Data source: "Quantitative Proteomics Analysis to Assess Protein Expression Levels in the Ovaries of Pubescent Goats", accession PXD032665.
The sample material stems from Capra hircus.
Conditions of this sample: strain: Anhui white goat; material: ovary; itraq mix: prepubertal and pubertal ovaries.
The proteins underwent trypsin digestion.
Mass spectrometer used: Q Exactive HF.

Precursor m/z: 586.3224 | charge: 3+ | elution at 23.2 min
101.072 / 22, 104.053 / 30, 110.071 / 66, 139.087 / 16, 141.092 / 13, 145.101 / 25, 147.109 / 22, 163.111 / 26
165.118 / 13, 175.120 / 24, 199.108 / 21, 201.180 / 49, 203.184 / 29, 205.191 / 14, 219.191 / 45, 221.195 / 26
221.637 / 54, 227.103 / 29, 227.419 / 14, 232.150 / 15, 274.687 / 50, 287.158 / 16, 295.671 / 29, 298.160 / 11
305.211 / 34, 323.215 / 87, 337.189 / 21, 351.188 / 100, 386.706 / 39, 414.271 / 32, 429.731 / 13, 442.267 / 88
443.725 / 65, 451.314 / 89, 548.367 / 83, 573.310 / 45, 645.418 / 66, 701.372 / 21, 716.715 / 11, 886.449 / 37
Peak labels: 451.314 is y1; 548.367 is y2; 274.687 is y2++; 645.418 is y3; 323.215 is y3++; 442.267 is b1; 221.637 is b1++; 573.310 is b2; 287.158 is b2++; 701.372 is b3; 351.188 is b3++; 386.706 is b4++; 886.449 is b5; 443.725 is b5++; 414.271 is a1; 199.108 is int PE-CO; 227.103 is int PE; 101.072 is Q immonium; 104.053 is M immonium; 110.071 is H immonium; 305.211 is tag ion
Interpretation: [+304.2054]-HMQANPEPPK[+304.2054]
Assignment confidence: 99%
Other possibilities: none
Modifications: an iTRAQ 8-plex tag on the N-terminus and an iTRAQ 8-plex tag on K10; Error: -5.6 ppm; Matched intensity: 72%; Bonds covered: 8 of 9; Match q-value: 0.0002; Residues whose order the peaks leave open: P6-E7